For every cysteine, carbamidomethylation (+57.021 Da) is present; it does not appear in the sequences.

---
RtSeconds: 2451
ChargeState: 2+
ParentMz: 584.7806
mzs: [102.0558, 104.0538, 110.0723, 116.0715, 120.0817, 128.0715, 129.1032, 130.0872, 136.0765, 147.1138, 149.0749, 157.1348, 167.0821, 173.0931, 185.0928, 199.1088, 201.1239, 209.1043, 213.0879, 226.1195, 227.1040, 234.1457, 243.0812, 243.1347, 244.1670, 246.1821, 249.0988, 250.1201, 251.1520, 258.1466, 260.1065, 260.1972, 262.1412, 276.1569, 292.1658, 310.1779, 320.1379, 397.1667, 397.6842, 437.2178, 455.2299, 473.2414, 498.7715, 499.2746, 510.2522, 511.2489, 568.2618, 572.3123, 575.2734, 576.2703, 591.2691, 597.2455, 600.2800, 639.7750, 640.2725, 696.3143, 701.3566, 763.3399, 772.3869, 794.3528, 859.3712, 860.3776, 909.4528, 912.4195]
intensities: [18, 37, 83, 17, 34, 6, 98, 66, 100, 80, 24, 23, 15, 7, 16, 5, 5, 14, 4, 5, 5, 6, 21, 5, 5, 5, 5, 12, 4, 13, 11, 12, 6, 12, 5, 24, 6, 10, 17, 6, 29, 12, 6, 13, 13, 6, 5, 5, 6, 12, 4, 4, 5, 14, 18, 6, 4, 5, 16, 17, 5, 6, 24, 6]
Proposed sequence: MQHAEVYYK [0.99]
Molecular formula: C53H77N13O15S
Calculated monoisotopic mass: 1167.5383 Da
Matched intensity: 65%
Bonds covered: 7 of 8
Organism: Homo sapiens
Order not shown by the fragments: M1-Q2
Peaks accounted for: 102.0558 (immonium E) | 104.0538 (immonium M) | 110.0723 (immonium H) | 129.1032 (y1-H2O) | 130.0872 (y1-NH3) | 136.0765 (immonium Y) | 147.1138 (y1) | 209.1043 (internal-HA) | 243.0812 (b2-NH3) | 260.1065 (b2) | 292.1658 (y2-H2O) | 310.1779 (y2) | 397.1667 (b3) | 437.2178 (internal-HAEV) | 455.2299 (y7++) | 473.2414 (y3) | 510.2522 (y8-H2O++) | 572.3123 (y4) | 576.2703 (prec-NH3++) | 597.2455 (b5) | 696.3143 (b6) | 701.3566 (y5) | 772.3869 (y6) | 859.3712 (b7) | 909.4528 (y7)

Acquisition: Sample origin: Homo sapiens. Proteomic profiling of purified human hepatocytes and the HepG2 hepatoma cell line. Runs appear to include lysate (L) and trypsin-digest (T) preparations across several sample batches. Recorded for this sample: method: Q Exactive, LC-MS/MS. The technique used to fragment the peptides was HCD.